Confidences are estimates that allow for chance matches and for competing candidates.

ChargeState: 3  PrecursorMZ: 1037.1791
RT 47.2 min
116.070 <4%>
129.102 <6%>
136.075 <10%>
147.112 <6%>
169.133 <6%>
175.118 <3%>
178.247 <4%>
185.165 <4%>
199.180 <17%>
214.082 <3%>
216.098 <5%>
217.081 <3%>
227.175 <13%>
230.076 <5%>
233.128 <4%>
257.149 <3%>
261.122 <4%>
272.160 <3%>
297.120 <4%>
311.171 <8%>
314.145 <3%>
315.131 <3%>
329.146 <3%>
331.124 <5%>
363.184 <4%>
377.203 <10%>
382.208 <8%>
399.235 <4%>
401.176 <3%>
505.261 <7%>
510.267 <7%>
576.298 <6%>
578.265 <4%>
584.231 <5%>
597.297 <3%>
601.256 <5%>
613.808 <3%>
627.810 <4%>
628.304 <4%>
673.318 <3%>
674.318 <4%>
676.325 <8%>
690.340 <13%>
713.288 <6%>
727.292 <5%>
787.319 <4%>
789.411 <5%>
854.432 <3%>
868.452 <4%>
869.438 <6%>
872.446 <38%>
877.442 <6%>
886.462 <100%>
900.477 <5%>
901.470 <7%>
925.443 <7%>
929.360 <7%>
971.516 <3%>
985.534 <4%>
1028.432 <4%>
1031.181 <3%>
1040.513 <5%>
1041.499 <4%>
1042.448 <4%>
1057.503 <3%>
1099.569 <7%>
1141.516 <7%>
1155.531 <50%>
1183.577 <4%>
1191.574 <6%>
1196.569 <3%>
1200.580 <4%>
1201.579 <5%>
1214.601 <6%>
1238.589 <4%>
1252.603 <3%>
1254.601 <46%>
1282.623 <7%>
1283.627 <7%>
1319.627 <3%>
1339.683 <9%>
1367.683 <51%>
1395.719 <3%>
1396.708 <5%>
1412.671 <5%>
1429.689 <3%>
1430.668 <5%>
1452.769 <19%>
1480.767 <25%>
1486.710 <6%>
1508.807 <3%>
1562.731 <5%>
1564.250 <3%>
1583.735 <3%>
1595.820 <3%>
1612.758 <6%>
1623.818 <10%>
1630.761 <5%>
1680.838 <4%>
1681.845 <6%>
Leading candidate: IITDYRDYDVLIE(me)GNTDNVPVNAQSE(me)K
Confidence in the match: 90%
Could also be: none in contention
PTMs: methylation on E13 and methylation on E26; Elemental formula: C135H213N35O49; Matched intensity: 67%; Backbone bonds with an ion: 19 of 26; Observed mass: 3108.515 Da; Residues the ladder does not order: T3-D7, N15-T16, S25-E26
Peaks accounted for: 129.102 y1-H2O | 136.075 imm. Y | 147.112 y1 | 199.180 a2 | 216.098 int(NT) | 217.081 int(TD) | 227.175 b2 | 230.076 int(DN) | 257.149 int(IE(me)) | 272.160 y2-H2O | 297.120 int(E(me)GN-H2O) | 311.171 int(NVP) | 314.145 int(NAQ) | 315.131 int(E(me)GN) | 329.146 int(DNV) | 331.124 int(NTD) | 377.203 y3 | 382.208 int(PVNA) | 401.176 int(NAQS) | 505.261 y4 | 510.267 int(PVNAQ) | 576.298 y5 | 578.265 b9++ | 597.297 int(PVNAQS) | 673.318 y6-NH3 | 690.340 y6 | 789.411 y7 | 868.452 y8-H2O | 869.438 y8-NH3 | 877.442 b7 | 886.462 y8 | 985.534 y9 | 1031.181 precursor-H2O+++ | 1040.513 b8 | 1099.569 y10 | 1155.531 b9 | 1214.601 y11 | 1254.601 b10 | 1339.683 a11 | 1367.683 b11 | 1412.671 y13-NH3 | 1429.689 y13 | 1452.769 a12 | 1480.767 b12 | 1486.710 y14 | 1595.820 a13 | 1623.818 b13 | 1680.838 b14 | 1681.845 b14 isotope

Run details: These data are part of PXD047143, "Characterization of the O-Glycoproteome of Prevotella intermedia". Derived from Prevotella intermedia ATCC 25611 = DSM 20706. Recorded for this sample: strain: ATCC 25611. Cleaved with trypsin. The instrument was Orbitrap Fusion Lumos.